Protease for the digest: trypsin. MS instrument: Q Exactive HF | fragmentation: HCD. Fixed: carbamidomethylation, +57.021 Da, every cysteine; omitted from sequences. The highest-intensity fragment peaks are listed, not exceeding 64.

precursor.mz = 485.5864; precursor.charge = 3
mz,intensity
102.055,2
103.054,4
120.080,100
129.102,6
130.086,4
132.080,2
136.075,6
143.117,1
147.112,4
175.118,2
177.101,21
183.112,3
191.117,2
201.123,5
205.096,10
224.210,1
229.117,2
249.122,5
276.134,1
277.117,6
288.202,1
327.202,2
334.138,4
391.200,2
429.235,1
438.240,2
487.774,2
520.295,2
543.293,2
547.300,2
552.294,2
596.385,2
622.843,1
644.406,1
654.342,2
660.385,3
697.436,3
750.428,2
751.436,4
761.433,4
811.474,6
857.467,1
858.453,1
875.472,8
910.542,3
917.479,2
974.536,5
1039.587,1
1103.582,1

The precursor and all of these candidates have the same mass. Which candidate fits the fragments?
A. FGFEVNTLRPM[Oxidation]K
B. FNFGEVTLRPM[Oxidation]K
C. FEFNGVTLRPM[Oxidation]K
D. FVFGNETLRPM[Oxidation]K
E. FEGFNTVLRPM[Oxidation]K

The peptide is FGFEVNTLRPM[Oxidation]K (A). Compare the matched b and y ions: 13 for A, 6 for B, 7 for C, 6 for D and 9 for E.

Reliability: firm, 99%
Assigned peaks: 102.055 Imm-E; 120.080 Imm-F; 129.102 y1-18; 130.086 y1-17; 147.112 y1; 177.101 a2; 201.123 int. EV-28; 205.096 b2; 229.117 int. EV; 277.117 y2-17; 327.202 y3-64; 334.138 int. GFE; 391.200 y3; 429.235 y7-18^2; 438.240 y7^2; 487.774 y8^2; 520.295 y9-64^2; 543.293 y9-18^2; 547.300 y4; 552.294 y9^2; 596.385 y5-64; 654.342 y11^2; 660.385 y5; 697.436 y6-64; 761.433 y6; 811.474 y7-64; 857.467 y7-18; 858.453 y7-17; 875.472 y7; 910.542 y8-64; 974.536 y8; 1039.587 y9-64; 1103.582 y9